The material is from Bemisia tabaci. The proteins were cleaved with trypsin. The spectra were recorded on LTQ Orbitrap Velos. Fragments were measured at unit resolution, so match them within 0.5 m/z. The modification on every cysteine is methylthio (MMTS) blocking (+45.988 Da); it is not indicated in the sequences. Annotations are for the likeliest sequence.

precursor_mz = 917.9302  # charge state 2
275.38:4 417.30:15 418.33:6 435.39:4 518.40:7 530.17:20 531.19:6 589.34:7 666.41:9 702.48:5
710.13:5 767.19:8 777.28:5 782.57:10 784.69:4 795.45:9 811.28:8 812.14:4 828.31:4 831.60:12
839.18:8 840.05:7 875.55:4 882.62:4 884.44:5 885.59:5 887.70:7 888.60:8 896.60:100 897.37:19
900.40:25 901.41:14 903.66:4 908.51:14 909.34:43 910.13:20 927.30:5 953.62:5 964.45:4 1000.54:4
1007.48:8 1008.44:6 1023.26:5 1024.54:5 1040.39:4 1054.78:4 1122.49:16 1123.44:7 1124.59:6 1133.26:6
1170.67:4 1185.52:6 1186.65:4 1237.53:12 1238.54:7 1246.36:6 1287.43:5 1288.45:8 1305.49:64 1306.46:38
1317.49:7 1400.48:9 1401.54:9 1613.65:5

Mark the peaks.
{"b(3)": 417.30, "b(3) isotope": 418.33, "y(5)": 518.40, "b(4)": 530.17, "b(4) isotope": 531.19, "y(6)": 589.34, "y(7)": 702.48, "y(15)++": 831.60, "parent-H2O++": 909.34, "y(9)": 964.45, "b(9)": 1133.26, "b(10)": 1246.36, "y(12)-H2O": 1287.43, "y(12)": 1305.49, "y(12) isotope": 1306.46, "b(11)": 1317.49, "y(13)-NH3": 1401.54, "b(14)-H2O": 1613.65}

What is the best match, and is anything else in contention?
[Acetyl]-MENLPEDDFLANSLGK, 99%

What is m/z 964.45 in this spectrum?
It is y(9) at m/z 964.45: the last 9 residues (DFLANSLGK), charge 1+.

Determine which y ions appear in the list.
y5, y6, y7, y9, y12 and y15.